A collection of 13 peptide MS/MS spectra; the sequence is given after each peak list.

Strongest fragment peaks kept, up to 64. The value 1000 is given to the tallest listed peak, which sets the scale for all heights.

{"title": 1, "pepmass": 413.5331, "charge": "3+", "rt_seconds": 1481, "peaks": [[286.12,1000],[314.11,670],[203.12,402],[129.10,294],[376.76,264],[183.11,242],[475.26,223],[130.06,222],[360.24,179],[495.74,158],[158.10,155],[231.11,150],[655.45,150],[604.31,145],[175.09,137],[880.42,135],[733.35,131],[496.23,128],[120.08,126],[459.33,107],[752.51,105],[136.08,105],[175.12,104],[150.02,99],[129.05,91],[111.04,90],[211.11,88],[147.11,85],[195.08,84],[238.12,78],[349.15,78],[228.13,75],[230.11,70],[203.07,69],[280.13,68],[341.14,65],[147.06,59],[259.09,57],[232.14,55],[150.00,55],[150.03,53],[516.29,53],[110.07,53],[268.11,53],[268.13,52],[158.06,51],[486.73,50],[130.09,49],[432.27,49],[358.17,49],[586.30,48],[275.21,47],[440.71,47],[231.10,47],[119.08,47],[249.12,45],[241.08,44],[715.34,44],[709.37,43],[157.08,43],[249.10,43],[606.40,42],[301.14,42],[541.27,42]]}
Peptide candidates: {"MVGTKSEAQC[Carbamidomethyl]K": 0.90}
Cleavages seen: 4 of 10
Neutral mass: 1237.577 Da
Matched peaks:
147.11 y1
231.11 b2
604.31 b6
733.35 b7
129.10 y1-H2O
130.09 y1-NH3
495.74 y9-H2O^2
496.23 y9-NH3^2
586.30 b6-H2O
715.34 b7-H2O
358.17 b7-H2O^2
203.12 a2

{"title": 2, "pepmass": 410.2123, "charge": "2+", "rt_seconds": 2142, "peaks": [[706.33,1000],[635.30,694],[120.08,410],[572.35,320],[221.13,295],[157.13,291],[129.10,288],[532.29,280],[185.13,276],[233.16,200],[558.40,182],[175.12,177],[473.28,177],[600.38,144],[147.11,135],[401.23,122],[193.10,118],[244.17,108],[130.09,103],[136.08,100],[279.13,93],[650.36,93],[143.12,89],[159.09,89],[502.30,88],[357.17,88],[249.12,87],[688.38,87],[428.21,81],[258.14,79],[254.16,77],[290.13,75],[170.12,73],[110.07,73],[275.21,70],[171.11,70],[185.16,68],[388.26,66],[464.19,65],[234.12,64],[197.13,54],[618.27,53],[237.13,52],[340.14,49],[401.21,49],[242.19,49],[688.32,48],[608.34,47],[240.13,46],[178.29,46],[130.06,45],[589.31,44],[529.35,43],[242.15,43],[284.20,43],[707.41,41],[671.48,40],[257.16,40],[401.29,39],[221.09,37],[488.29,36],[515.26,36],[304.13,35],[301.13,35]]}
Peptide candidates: {"LAGSDTQK": 0.95}
Cleavages seen: 4 of 7
Neutral mass: 818.410 Da
Matched peaks:
147.11 y1
635.30 y6
706.33 y7
185.13 b2
242.15 b3
129.10 y1-H2O
130.09 y1-NH3
257.16 y2-H2O
258.14 y2-NH3
618.27 y6-NH3
688.32 y7-H2O
157.13 a2
401.21 precursor-H2O^2

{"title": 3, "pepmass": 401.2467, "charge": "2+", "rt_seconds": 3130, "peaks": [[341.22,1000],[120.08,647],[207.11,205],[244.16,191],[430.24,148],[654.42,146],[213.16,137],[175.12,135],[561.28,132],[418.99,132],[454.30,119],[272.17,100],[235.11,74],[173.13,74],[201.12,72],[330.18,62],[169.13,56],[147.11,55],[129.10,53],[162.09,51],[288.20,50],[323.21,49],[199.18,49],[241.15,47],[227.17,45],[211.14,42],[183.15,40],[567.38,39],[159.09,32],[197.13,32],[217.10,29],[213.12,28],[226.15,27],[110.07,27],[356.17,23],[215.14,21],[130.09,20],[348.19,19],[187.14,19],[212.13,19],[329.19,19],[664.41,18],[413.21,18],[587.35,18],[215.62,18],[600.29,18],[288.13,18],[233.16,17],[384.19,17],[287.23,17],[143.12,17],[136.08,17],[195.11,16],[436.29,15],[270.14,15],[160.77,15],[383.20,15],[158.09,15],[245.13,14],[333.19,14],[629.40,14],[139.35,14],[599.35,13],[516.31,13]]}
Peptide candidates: {"FSILPPK": 0.99}
Cleavages seen: 6 of 6
Neutral mass: 800.479 Da
Matched peaks:
147.11 y1
244.16 y2
341.22 y3
454.30 y4
567.38 y5
654.42 y6
235.11 b2
348.19 b3
129.10 y1-H2O
130.09 y1-NH3
226.15 y2-H2O
323.21 y3-H2O
436.29 y4-H2O
217.10 b2-H2O
330.18 b3-H2O
207.11 a2
173.13 internal SI-CO
183.15 internal LP-CO
195.11 internal PP
199.18 internal IL-CO
201.12 internal SI
211.14 internal LP
227.17 internal IL
120.08 imm F

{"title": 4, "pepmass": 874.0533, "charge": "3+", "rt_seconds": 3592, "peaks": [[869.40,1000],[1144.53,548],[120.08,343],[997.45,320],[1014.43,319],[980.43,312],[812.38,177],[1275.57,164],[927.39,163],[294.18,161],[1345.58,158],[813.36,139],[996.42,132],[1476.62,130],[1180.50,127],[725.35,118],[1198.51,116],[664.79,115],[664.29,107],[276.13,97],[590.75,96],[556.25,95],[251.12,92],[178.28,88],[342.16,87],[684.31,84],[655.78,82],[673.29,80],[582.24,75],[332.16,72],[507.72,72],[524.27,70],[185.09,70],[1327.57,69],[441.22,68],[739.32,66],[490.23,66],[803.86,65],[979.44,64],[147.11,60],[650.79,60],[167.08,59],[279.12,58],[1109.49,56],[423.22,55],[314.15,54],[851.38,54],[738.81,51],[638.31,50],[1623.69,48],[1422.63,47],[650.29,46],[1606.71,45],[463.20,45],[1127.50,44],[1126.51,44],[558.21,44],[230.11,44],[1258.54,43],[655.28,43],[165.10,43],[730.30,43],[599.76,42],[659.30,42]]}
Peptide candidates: {"FGHVDQENSPSFMFQGSSNTEFK": 0.99}
Cleavages seen: 19 of 22
Neutral mass: 2619.138 Da
Matched peaks:
147.11 y1
294.18 y2
423.22 y3
524.27 y4
638.31 y5
725.35 y6
812.38 y7
869.40 y8
997.45 y9
1144.53 y10
1275.57 y11
1422.63 y12
1606.71 y14
803.86 y14^2
342.16 b3
441.22 b4
556.25 b5
684.31 b6
813.36 b7
927.39 b8
1014.43 b9
507.72 b9^2
1198.51 b11
599.76 b11^2
1345.58 b12
673.29 b12^2
1476.62 b13
738.81 b13^2
1623.69 b14
851.38 y8-H2O
979.44 y9-H2O
980.43 y9-NH3
490.23 y9-H2O^2
1126.51 y10-H2O
1127.50 y10-NH3
1258.54 y11-NH3
996.42 b9-H2O
1180.50 b11-H2O
590.75 b11-H2O^2
1327.57 b12-H2O
664.29 b12-H2O^2
664.79 b12-NH3^2
730.30 b13-NH3^2
167.08 internal SP-H2O
185.09 internal SP
251.12 internal FM-CO
276.13 internal FQ
279.12 internal FM
314.15 internal PSF-H2O
332.16 internal PSF
463.20 internal PSFM
120.08 imm F
739.32 b13^2 13C

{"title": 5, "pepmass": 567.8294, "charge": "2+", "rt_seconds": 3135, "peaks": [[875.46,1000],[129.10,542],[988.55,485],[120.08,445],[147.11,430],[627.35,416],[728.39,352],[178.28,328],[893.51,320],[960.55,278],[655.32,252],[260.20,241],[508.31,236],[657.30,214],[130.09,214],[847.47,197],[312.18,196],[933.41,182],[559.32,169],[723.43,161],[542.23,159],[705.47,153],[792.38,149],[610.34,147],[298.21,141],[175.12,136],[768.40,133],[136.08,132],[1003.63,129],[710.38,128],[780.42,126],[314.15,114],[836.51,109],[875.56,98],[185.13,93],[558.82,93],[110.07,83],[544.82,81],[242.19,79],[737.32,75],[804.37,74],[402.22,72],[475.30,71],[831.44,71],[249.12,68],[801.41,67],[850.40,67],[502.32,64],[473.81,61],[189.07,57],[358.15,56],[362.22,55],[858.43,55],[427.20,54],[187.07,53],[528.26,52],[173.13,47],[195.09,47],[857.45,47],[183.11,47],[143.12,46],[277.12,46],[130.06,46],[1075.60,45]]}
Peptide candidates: {"RIEIDTFIK": 0.99}
Cleavages seen: 4 of 8
Neutral mass: 1133.644 Da
Matched peaks:
147.11 y1
260.20 y2
508.31 y4
627.35 b5
728.39 b6
875.46 b7
988.55 b8
129.10 y1-H2O
130.09 y1-NH3
242.19 y2-H2O
710.38 b6-H2O
857.45 b7-H2O
858.43 b7-NH3
847.47 a7
960.55 a8
558.82 precursor-H2O^2
559.32 precursor-NH3^2
249.12 internal TF
120.08 imm F

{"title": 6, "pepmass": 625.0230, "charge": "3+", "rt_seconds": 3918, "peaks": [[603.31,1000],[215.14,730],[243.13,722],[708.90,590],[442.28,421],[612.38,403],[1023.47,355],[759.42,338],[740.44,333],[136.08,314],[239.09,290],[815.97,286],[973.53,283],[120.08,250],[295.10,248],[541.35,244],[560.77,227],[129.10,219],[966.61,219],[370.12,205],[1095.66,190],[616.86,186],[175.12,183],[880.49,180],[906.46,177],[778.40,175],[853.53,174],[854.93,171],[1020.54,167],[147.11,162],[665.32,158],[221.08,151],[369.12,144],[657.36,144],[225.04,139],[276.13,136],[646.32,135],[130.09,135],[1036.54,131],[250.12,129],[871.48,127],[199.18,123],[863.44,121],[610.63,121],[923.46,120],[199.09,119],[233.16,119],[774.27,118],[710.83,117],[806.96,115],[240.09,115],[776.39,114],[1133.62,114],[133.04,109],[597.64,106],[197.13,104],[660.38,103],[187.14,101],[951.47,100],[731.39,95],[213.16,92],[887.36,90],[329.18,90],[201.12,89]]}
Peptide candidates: {"IEITPSHELIQAVGPLR": 0.99}
Cleavages seen: 14 of 16
Neutral mass: 1872.047 Da
Matched peaks:
175.12 y1
442.28 y4
541.35 y5
612.38 y6
740.44 y7
853.53 y8
966.61 y9
1095.66 y10
616.86 y11^2
660.38 y12^2
708.90 y13^2
759.42 y14^2
815.97 y15^2
880.49 y16^2
243.13 b2
1020.54 b9
1133.62 b10
806.96 y15-H2O^2
871.48 y16-H2O^2
215.14 a2

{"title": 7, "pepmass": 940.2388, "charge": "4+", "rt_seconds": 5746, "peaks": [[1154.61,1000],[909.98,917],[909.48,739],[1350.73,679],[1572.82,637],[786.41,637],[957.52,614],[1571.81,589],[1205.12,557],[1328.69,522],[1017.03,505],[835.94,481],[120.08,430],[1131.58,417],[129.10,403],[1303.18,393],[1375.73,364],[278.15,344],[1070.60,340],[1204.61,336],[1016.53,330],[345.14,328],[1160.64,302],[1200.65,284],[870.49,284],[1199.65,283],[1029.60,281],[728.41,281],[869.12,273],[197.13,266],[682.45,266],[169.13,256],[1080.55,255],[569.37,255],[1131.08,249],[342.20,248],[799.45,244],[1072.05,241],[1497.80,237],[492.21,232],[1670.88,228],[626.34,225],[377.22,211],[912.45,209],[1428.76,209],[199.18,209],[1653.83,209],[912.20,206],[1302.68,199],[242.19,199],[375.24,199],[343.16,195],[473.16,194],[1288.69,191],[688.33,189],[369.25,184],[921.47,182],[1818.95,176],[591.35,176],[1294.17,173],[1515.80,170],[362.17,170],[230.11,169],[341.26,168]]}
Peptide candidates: {"IKVLDINDNEPVFTQDVFVGSVEELSAAHTLVMK": 0.99}
Cleavages seen: 24 of 33
Neutral mass: 3756.926 Da
Matched peaks:
278.15 y2
377.22 y3
591.35 y5
728.41 y6
799.45 y7
870.49 y8
957.52 y9
1070.60 y10
1199.65 y11
1328.69 y12
1571.81 y15
786.41 y15^2
1670.88 y16
835.94 y16^2
909.48 y17^2
1016.53 y19^2
1080.55 y20^2
1131.08 y21^2
1204.61 y22^2
1302.68 y24^2
242.19 b2
341.26 b3
569.37 b5
682.45 b6
1154.61 b10
626.34 b11^2
1350.73 b12
1497.80 b13
921.47 b16^2
129.10 y1-H2O
1072.05 y20-NH3^2
169.13 internal PV-CO
197.13 internal PV
230.11 internal TQ
342.20 internal LDI
343.16 internal DIN
345.14 internal TQD
362.17 internal DVF
473.16 internal NDNE
492.21 internal FTQD
688.33 internal PVFTQD
120.08 imm F
909.98 y17^2 13C
1017.03 y19^2 13C
1131.58 y21^2 13C
1200.65 y11 13C
1205.12 y22^2 13C
1303.18 y24^2 13C
1572.82 y15 13C

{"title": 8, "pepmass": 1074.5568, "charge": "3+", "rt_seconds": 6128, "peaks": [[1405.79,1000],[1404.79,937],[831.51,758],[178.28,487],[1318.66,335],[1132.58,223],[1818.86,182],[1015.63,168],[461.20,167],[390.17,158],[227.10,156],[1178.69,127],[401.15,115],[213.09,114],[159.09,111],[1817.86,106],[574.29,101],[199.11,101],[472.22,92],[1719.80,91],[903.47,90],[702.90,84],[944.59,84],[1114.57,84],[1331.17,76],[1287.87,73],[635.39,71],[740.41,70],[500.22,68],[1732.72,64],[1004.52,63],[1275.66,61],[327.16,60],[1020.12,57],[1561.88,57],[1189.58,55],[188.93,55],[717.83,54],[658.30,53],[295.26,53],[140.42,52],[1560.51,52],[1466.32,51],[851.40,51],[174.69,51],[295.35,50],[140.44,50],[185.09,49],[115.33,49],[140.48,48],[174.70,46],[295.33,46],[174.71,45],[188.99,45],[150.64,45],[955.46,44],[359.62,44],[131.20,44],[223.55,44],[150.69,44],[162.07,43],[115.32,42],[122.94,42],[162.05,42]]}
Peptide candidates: {"VVIQYHYTQWPDMGVPEYALPVLTFVR": 0.90}
Cleavages seen: 11 of 26
Neutral mass: 3220.649 Da
Matched peaks:
635.39 y5
831.51 y7
944.59 y8
1015.63 y9
1178.69 y10
1404.79 y12
702.90 y12^2
740.41 b6
903.47 b7
1004.52 b8
1132.58 b9
1318.66 b10
1817.86 b15
1114.57 b9-H2O
851.40 b14-NH3^2
185.09 internal PD-CO
199.11 internal PE-CO
213.09 internal PD
227.10 internal PE
390.17 internal PEY
401.15 internal PDMG
461.20 internal PEYA
500.22 internal PDMGV
574.29 internal PEYAL
159.09 imm W
1405.79 y12 13C
1818.86 b15 13C

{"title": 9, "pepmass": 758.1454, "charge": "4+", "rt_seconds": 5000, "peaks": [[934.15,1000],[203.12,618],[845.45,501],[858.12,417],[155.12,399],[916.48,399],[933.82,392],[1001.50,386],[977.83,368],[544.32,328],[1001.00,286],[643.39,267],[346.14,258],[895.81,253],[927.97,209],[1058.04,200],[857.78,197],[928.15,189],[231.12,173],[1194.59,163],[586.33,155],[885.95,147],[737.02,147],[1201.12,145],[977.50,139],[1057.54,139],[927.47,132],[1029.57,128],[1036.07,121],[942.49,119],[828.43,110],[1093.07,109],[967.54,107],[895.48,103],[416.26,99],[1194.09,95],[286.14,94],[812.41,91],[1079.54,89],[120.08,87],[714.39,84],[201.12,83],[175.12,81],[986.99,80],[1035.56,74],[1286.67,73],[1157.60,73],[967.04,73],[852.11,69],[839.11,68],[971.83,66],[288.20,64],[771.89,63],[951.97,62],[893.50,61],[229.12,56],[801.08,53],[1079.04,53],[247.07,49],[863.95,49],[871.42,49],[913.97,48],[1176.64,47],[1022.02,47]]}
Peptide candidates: {"VMDLGLSEDHFSRPVGLFLASDVQQLR": 0.99}
Cleavages seen: 18 of 26
Neutral mass: 3028.552 Da
Matched peaks:
175.12 y1
288.20 y2
416.26 y3
544.32 y4
643.39 y5
845.45 y7
916.48 y8
1029.57 y9
1176.64 y10
893.50 y16^2
967.04 y17^2
1035.56 y18^2
1157.60 y20^2
1201.12 y21^2
801.08 y21^3
857.78 y23^3
895.48 y24^3
933.82 y25^3
977.50 y26^3
231.12 b2
346.14 b3
927.47 b17^2
1001.00 b18^2
1057.54 b19^2
1093.07 b20^2
1194.09 b22^2
203.12 a2
201.12 internal LS
229.12 internal DL
247.07 internal MD
286.14 internal DLG
120.08 imm F
858.12 y23^3 13C
895.81 y24^3 13C
927.97 b17^2 13C
934.15 y25^3 13C
967.54 y17^2 13C
977.83 y26^3 13C
1001.50 b18^2 13C
1036.07 y18^2 13C
1058.04 b19^2 13C
1194.59 b22^2 13C

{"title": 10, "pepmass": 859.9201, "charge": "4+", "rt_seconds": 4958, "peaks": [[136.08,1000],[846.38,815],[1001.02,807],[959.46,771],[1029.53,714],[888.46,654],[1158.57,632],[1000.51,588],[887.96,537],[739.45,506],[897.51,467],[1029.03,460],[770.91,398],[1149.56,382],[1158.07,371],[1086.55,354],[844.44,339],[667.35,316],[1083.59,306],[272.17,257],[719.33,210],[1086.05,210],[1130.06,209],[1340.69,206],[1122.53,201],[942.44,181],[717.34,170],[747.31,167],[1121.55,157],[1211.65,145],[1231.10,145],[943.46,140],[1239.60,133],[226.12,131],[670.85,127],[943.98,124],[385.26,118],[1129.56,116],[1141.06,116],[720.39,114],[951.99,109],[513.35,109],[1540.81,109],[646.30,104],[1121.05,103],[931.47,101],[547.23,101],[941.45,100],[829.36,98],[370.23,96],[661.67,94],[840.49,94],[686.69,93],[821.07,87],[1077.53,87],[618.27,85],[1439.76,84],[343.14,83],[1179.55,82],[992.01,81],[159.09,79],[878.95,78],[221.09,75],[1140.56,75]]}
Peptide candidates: {"VPMNGFAELYGSNGPQSFTVEQWGTPEKLPR": 0.98}
Cleavages seen: 23 of 30
Neutral mass: 3435.651 Da
Matched peaks:
272.17 y2
385.26 y3
513.35 y4
739.45 y6
370.23 y6^2
840.49 y7
897.51 y8
1083.59 y9
1211.65 y10
1340.69 y11
670.85 y11^2
1439.76 y12
720.39 y12^2
1540.81 y13
770.91 y13^2
844.44 y14^2
887.96 y15^2
951.99 y16^2
1000.51 y17^2
667.35 y17^3
1029.03 y18^2
1086.05 y19^2
1129.56 y20^2
1158.07 y21^2
1239.60 y22^2
646.30 b6
717.34 b7
846.38 b8
959.46 b9
1122.53 b10
1179.55 b11
878.95 y15-H2O^2
992.01 y17-NH3^2
1077.53 y19-NH3^2
1121.05 y20-NH3^2
1149.56 y21-NH3^2
1231.10 y22-NH3^2
829.36 b8-NH3
941.45 b9-H2O
942.44 b9-NH3
931.47 a9
221.09 internal YG
226.12 internal PQ
343.14 internal PMN
547.23 internal PMNGF
618.27 internal PMNGFA
136.08 imm Y
159.09 imm W
888.46 y15^2 13C
1001.02 y17^2 13C
1029.53 y18^2 13C
1086.55 y19^2 13C
1121.55 y20-NH3^2 13C
1130.06 y20^2 13C
1158.57 y21^2 13C

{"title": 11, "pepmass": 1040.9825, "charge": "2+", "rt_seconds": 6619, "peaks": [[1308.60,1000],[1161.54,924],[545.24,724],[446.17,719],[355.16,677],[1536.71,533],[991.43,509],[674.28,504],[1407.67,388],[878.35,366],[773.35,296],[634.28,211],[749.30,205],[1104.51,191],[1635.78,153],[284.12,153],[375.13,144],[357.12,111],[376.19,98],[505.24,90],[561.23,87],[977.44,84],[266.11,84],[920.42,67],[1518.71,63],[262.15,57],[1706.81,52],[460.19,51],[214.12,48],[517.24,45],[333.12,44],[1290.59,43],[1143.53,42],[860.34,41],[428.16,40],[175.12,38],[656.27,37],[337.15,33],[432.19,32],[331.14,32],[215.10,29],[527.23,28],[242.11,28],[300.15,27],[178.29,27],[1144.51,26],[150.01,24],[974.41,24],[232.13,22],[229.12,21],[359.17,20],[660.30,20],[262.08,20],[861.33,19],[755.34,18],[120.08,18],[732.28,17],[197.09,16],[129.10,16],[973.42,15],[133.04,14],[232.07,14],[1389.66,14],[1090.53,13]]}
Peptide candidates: {"[Acetyl]-ATC[Carbamidomethyl]AVEVFGLLEDEENSR": 0.99}
Cleavages seen: 16 of 17
Neutral mass: 2079.950 Da
Matched peaks:
175.12 y1
262.15 y2
376.19 y3
505.24 y4
634.28 y5
749.30 y6
878.35 y7
991.43 y8
1104.51 y9
1161.54 y10
1308.60 y11
1407.67 y12
1536.71 y13
1635.78 y14
1706.81 y15
215.10 b2
375.13 b3
446.17 b4
545.24 b5
674.28 b6
773.35 b7
920.42 b8
977.44 b9
1090.53 b10
359.17 y3-NH3
732.28 y6-NH3
860.34 y7-H2O
861.33 y7-NH3
973.42 y8-H2O
974.41 y8-NH3
1143.53 y10-H2O
1144.51 y10-NH3
1290.59 y11-H2O
1389.66 y12-H2O
1518.71 y13-H2O
197.09 b2-H2O
357.12 b3-H2O
428.16 b4-H2O
527.23 b5-H2O
656.27 b6-H2O
755.34 b7-H2O
517.24 a5
229.12 internal VE
232.07 internal C[Carbamidomethyl]A
262.08 internal TC[Carbamidomethyl]
300.15 internal AVE
331.14 internal C[Carbamidomethyl]AV
333.12 internal TC[Carbamidomethyl]A
432.19 internal TC[Carbamidomethyl]AV
460.19 internal C[Carbamidomethyl]AVE
120.08 imm F
133.04 imm C(cam)

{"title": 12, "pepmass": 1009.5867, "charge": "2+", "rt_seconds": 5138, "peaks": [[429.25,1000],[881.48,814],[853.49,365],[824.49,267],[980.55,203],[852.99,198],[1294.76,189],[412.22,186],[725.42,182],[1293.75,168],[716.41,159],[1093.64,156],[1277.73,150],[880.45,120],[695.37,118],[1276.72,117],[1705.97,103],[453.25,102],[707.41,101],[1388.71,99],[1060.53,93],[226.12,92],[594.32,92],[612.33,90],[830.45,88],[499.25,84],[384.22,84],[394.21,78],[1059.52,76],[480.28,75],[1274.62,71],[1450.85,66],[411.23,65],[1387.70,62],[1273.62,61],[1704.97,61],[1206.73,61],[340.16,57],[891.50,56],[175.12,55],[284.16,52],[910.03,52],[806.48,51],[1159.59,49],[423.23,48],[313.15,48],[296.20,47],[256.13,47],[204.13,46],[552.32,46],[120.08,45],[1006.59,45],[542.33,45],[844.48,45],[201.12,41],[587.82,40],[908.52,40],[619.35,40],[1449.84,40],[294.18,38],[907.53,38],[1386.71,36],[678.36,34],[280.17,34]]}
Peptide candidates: {"LSIPGTGVSLLVPNGAIPQGK": 0.99}
Cleavages seen: 11 of 20
Neutral mass: 2017.159 Da
Matched peaks:
204.13 y2
429.25 y4
542.33 y5
881.48 y9
980.55 y10
1093.64 y11
1206.73 y12
1293.75 y13
1449.84 y15
1704.97 y18
852.99 y18^2
201.12 b2
725.42 b8
411.23 y4-H2O
412.22 y4-NH3
1276.72 y13-NH3
296.20 b3-H2O
707.41 b8-H2O
907.53 b10-H2O
226.12 internal PQ
256.13 internal PGT
313.15 internal PGTG
340.16 internal PNGA
453.25 internal PNGAI
499.25 internal PGTGVS
853.49 y18^2 13C
908.52 b10-H2O 13C
1277.73 y13-NH3 13C
1294.76 y13 13C
1450.85 y15 13C
1705.97 y18 13C

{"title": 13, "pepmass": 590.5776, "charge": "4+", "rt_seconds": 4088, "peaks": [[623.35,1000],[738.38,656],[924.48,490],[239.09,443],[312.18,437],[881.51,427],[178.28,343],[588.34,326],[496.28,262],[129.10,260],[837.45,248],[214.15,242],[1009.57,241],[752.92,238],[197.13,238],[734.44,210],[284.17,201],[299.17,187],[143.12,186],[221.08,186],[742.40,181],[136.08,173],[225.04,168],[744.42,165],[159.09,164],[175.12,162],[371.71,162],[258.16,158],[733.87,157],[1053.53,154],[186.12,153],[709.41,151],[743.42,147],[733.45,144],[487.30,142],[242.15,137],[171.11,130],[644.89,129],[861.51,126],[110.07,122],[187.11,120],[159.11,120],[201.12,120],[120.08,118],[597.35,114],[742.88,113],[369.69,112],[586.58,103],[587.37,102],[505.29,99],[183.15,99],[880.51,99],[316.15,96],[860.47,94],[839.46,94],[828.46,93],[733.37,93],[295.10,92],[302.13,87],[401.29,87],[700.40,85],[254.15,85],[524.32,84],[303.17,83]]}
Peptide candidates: {"QLLGKPIQLSDLESVDPELHK": 0.90}
Cleavages seen: 9 of 20
Neutral mass: 2358.281 Da
Matched peaks:
284.17 y2
623.35 y5
312.18 y5^2
738.38 y6
369.69 y6^2
837.45 y7
924.48 y8
1053.53 y9
744.42 y20^3
242.15 b2
597.35 b11^2
129.10 y1-H2O
303.17 y5-H2O^2
588.34 b11-H2O^2
644.89 b12-H2O^2
709.41 b13-H2O^2
752.92 b14-H2O^2
860.47 b16-NH3^2
214.15 a2
143.12 internal LG-CO
159.11 internal SV-CO
171.11 internal LG
186.12 internal GK
187.11 internal SV
201.12 internal LS
302.13 internal SVD
316.15 internal LSD
110.07 imm H

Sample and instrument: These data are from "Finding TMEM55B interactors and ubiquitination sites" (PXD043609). Sample: Homo sapiens. Sample conditions: strain: U2OS; material: cells; genotype: overexpression of TMEM55B-GFP; extract: GFP immunoprecipitation, gel bands. For digestion, trypsin was used. Fragmentation by HCD; spectra measured on Orbitrap Fusion Lumos.